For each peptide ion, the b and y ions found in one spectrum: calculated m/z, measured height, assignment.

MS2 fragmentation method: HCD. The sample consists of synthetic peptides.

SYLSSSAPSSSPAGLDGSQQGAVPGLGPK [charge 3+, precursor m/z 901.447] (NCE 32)
<pre>
- peak 147.113 100 = y1+
- peak 244.166 11 = y2+
- peak 251.103 25 = b2+
- peak 284.676 4 = y6++
- peak 301.187 20 = y3+
- peak 364.187 17 = b3+
- peak 398.240 2 = y9++
- peak 414.271 4 = y4+
- peak 451.219 7 = b4+
- peak 471.293 5 = y5+
- peak 538.251 5 = b5+
- peak 568.345 94 = y6+
- peak 625.283 2 = b6+
- peak 667.414 15 = y7+
- peak 696.320 3 = b7+
- peak 738.451 5 = y8+
- peak 740.891 1 = y16++
- peak 776.410 3 = y17++
- peak 793.373 1 = b8+
- peak 795.472 62 = y9+
- peak 824.936 8 = y18++
- peak 868.452 11 = y19++
- peak 880.405 3 = b9+
- peak 923.531 16 = y10+
- peak 955.484 1 = y21++
- peak 967.437 1 = b10+
- peak 1004.011 17 = y22++
- peak 1051.589 4 = y11+
- peak 1054.469 2 = b11+
- peak 1126.561 1 = y25++
- peak 1138.621 2 = y12+
- peak 1151.521 5 = b12+
- peak 1195.643 10 = y13+
- peak 1226.619 1 = y27++
- peak 1310.670 10 = y14+
- peak 1480.775 1 = y16+
- peak 1507.691 1 = b16+
- peak 1648.865 1 = y18+
- peak 1735.897 1 = y19+
</pre>

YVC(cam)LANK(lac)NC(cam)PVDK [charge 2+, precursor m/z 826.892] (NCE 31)
<pre>
- peak 147.113 95 = y1+
- peak 262.140 47 = y2+
- peak 263.139 33 = b2+
- peak 361.208 4 = y3+
- peak 458.261 100 = y4+
- peak 598.265 2 = b9++
- peak 618.292 1 = y5+
- peak 932.451 1 = y7+
- peak 1195.523 2 = b9+
</pre>

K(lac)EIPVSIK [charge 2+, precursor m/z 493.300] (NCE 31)
<pre>
- peak 147.113 44 = y1+
- peak 260.197 9 = y2+
- peak 270.655 1 = b4++
- peak 320.189 1 = b5++
- peak 330.166 76 = b2+
- peak 347.229 23 = y3+
- peak 363.705 2 = b6++
- peak 443.250 37 = b3+
- peak 446.297 2 = y4+
- peak 540.303 1 = b4+
- peak 543.350 100 = y5+
- peak 639.371 4 = b5+
- peak 656.434 57 = y6+
- peak 726.403 3 = b6+
- peak 785.477 26 = y7+
- peak 839.487 1 = b7+
</pre>

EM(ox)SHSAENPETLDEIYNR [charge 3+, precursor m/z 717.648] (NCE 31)
<pre>
- peak 175.119 69 = y1+
- peak 277.085 3 = b2+
- peak 289.162 19 = y2+
- peak 330.126 4 = b6++
- peak 364.117 1 = b3+
- peak 405.193 2 = y6++
- peak 451.669 14 = b8++
- peak 452.225 47 = y3+
- peak 500.195 8 = b9++
- peak 501.176 7 = b4+
- peak 512.259 5 = y8++
- peak 564.717 3 = b10++
- peak 565.309 37 = y4+
- peak 588.208 6 = b5+
- peak 615.241 14 = b11++
- peak 625.307 27 = y10++
- peak 659.245 21 = b6+
- peak 694.352 42 = y5+
- peak 788.288 23 = b7+
- peak 809.379 98 = y6+
- peak 902.331 100 = b8+
- peak 922.463 26 = y7+
- peak 937.929 1 = y16++
- peak 999.384 2 = b9+
- peak 1023.511 58 = y8+
- peak 1128.426 2 = b10+
- peak 1152.553 5 = y9+
- peak 1229.474 2 = b11+
- peak 1249.606 1 = y10+
- peak 1492.691 1 = y12+
</pre>

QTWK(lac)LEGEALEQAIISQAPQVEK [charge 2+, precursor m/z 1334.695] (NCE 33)
<pre>
- peak 147.113 6 = y1+
- peak 230.114 8 = b2+
- peak 276.155 3 = y2+
- peak 375.224 14 = y3+
- peak 416.193 19 = b3+
- peak 503.282 3 = y4+
- peak 600.335 100 = y5+
- peak 616.309 12 = b4+
- peak 671.372 31 = y6+
- peak 729.393 5 = b5+
- peak 799.431 7 = y7+
- peak 858.436 2 = b6+
- peak 886.463 43 = y8+
- peak 915.457 3 = b7+
- peak 999.547 29 = y9+
- peak 1112.631 14 = y10+
- peak 1115.537 4 = b9+
- peak 1183.668 13 = y11+
- peak 1228.621 2 = b10+
- peak 1311.727 11 = y12+
- peak 1440.769 13 = y13+
- peak 1553.853 13 = y14+
- peak 1624.891 9 = y15+
- peak 1753.933 4 = y16+
- peak 1810.954 5 = y17+
- peak 1939.997 3 = y18+
</pre>